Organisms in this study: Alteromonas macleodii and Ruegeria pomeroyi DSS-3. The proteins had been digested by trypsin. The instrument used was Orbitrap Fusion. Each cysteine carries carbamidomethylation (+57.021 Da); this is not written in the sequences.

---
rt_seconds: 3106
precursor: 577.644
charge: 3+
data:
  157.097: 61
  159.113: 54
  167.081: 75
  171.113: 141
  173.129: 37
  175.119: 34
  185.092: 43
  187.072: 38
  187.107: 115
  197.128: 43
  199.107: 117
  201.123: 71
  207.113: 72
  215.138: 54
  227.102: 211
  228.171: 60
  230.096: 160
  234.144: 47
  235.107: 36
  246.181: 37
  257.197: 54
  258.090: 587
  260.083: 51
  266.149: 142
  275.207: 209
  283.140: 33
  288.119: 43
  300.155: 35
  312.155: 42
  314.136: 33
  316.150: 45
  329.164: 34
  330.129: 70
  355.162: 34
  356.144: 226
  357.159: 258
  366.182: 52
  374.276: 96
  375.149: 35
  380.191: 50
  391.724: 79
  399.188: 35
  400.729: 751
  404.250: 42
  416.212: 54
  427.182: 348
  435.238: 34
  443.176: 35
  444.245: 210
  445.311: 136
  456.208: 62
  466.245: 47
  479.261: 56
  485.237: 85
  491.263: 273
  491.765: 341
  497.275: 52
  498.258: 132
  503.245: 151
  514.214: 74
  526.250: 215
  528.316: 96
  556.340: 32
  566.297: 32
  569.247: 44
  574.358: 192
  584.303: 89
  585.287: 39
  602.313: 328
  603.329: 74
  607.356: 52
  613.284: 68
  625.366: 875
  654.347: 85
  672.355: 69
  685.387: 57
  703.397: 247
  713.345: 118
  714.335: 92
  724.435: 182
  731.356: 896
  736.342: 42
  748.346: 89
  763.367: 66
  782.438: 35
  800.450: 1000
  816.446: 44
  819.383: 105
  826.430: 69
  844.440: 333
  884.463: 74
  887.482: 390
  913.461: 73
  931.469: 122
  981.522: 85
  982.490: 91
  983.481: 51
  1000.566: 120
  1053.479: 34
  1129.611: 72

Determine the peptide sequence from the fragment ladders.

The precursor, m/z 577.644 with charge state 3+, has neutral mass 1729.910 Da.

Starting from water plus a proton (19.018), the y series reads from the C-terminus:
y2 275.207: +256.189 = possibly K + K
y3 374.276: +99.069 = V
y4 445.311: +71.035 = A
y5 574.358: +129.047 = E
y6 703.397: +129.039 = E
y7 800.450: +97.053 = P
y8 887.482: +87.032 = S
y9 1000.566: +113.084 = L/I
y10 1129.611: +129.045 = E
Difference between MH+ and the last y ion: 601.31 = an unassigned stretch

Starting from a proton (1.007), the b series reads from the N-terminus:
b ion 416.212: +415.205 = an unassigned stretch
b ion 503.245: +87.033 = S
b ion 602.313: +99.068 = V
b ion 731.356: +129.043 = E
b ion 844.440: +113.084 = L/I
b ion 931.469: +87.029 = S

Together the steps give <gap 415.205>SVELSPEEAV<gap 256.189>, with each open stretch written as its mass. L stands for leucine or isoleucine, which have the same mass.

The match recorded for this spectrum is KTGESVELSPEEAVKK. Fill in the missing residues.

415.205: KTGE, 415.207 by calculation
256.189: KK, 256.190 by calculation
The whole peptide comes to 1729.910 Da, against 1729.910 measured.

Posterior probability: 0.99
Explained peaks: y2 +KK 275.207 | y3 +V 374.276 | y4 +A 445.311 | y5 +E 574.358 | y6 +E 703.397 | y7 +P 800.450 | y7^2+ 400.729 | y8 +S 887.482 | y8^2+ 444.245 | y9 +L 1000.566 | y10 +E 1129.611 | b4 416.212 | b5 +S 503.245 | b6 +V 602.313 | b7 +E 731.356 | b7^2+ 366.182 | b8 +L 844.440 | b9 +S 931.469 | y2-H2O 257.197 | y5-H2O 556.340 | y6-H2O 685.387 | y7-H2O 782.438 | y7-H2O^2+ 391.724 | y8-H2O^2+ 435.238 | b4-NH3 399.188 | b5-H2O 485.237 | b6-H2O 584.303 | b6-NH3 585.287 | b7-H2O 713.345 | b7-NH3 714.335 | b8-H2O 826.430 | b9-H2O 913.461 | a8 816.446 | internal SP-CO 157.097 | internal SV-CO 159.113 | internal SP-H2O 167.081 | internal LS-CO 173.129 | internal SP 185.092 | internal GE 187.072 | internal SV 187.107 | internal PE-CO 199.107 | internal LS 201.123 | internal PE 227.102 | internal VK 228.171 | internal TGE 288.119 | internal EAV 300.155 | internal SPE 314.136 | internal ESV 316.150 | internal EEA 330.129 | internal PEE 356.144 | internal TGES 375.149 | internal PEEA 427.182 | internal SPEE 443.176 | internal PEEAV 526.250 | internal PEEAVK 654.347
Likely interfering peptide: AVPCVPPGQVK (2+), giving b2 171.113 | y2 246.181 | y5 528.316 | y6 625.366 | y7 724.435 | y8 884.463 | y9 981.522